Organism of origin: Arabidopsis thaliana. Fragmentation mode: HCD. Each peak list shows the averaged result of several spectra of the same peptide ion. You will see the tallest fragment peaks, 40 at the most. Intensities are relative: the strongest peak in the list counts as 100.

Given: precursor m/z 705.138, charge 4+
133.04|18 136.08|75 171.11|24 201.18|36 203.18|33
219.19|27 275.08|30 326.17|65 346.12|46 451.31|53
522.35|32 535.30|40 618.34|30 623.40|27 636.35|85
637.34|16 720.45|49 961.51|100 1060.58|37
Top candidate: [iTRAQ8plex]-TETPLDVLVC[Carbamidomethyl]NAAVYFPTAK[iTRAQ8plex] (confidence 0.90)
Theoretical neutral mass: 2816.5244 Da
Share of listed intensity explained: 88%
Source protein: Protochlorophyllide reductase B, chloroplastic (PORB, P21218)
Residues whose order the peaks leave open: T1-E2, P4-D6, L8-F16
Matched peaks: 451.31 (y1); 522.35 (y2); 623.40 (y3); 720.45 (y4); 535.30 (b2); 636.35 (b3); 961.51 (b6); 1060.58 (b7); 618.34 (b3-H2O); 171.11 (AV internal); 275.08 (C[Carbamidomethyl]N internal); 326.17 (PLD internal); 346.12 (C[Carbamidomethyl]NA internal); 133.04 (imm(C(cam))); 136.08 (imm(Y)); 637.34 (b3 13C)